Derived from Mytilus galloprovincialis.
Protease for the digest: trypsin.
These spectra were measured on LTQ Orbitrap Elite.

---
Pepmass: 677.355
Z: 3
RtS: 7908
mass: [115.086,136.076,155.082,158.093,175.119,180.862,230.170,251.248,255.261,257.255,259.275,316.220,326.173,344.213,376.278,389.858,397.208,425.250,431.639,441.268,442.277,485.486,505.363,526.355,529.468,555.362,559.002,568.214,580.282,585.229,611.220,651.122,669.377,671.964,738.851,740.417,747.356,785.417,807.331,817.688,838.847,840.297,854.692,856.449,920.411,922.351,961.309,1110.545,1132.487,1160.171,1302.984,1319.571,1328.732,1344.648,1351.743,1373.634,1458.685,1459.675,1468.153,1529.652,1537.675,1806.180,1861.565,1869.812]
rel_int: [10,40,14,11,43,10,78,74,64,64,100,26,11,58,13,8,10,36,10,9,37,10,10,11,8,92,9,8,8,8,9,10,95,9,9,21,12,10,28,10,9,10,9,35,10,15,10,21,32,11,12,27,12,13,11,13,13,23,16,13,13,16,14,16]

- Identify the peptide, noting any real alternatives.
    [+229.1629]-NPIDAYDRADDIPGLR (secure, 99%)

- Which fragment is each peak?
  175.119  y_1
442.277  y_4
555.362  y_5
785.417  y_7
856.449  y_8
738.851  y_13^2+
344.213  b_1
441.268  b_2
669.377  b_4
740.417  b_5
158.093  y_1-NH3
425.250  y_4-NH3
1110.545  y_10-NH3
1344.648  y_12-NH3
1459.675  y_13-NH3
1458.685  b_11-NH3
316.220  a_1
526.355  a_3
155.082  int PG
326.173  int PID
397.208  int PIDA
136.076  imm Y
230.170  tag ion